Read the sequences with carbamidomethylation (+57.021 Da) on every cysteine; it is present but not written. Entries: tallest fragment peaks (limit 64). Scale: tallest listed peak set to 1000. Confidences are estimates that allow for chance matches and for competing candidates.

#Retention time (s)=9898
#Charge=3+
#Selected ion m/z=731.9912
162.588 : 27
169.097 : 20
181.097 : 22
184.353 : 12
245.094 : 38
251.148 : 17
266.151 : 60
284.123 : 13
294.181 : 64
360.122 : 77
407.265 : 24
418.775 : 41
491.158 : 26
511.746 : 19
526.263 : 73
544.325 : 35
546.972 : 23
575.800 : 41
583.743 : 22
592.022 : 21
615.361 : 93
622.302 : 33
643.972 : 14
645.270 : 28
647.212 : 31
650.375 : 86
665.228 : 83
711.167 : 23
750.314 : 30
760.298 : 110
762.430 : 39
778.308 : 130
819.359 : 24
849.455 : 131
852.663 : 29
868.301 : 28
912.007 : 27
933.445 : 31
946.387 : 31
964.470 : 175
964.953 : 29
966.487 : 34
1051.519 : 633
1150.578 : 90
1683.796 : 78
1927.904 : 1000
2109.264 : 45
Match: S[Phospho]VPM[Oxidation]DMSSLVSDSFAHLFK
Confidence: 0.65
Lower-ranked matches: S[Phospho]VPMDM[Oxidation]SSLVSDSFAHLFK [0.30]
The peaks do not settle the modification site.
Matched peaks (first sequence): 169.097: b2-98, 245.094: int(PM[Oxidation]), 251.148: int(HL), 266.151: b3-98, 294.181: y2, 360.122: int(PM[Oxidation]D), 407.265: y3, 526.263: y9^2, 544.325: y4, 575.800: y10^2, 615.361: y5, 665.228: int(PM[Oxidation]DMSS), 762.430: y6, 849.455: y7, 946.387: b9-98, 964.470: y8, 1051.519: y9, 1150.578: y10, 1683.796: y15, 1927.904: y17

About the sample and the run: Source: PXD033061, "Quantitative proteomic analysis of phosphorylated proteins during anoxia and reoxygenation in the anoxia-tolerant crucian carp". Origin (species): Carassius carassius. The sample: material: brain; extract: phosphopeptides (TiO2 enrichment). Cleavage enzyme: trypsin. Mass spectrometer used: Q Exactive.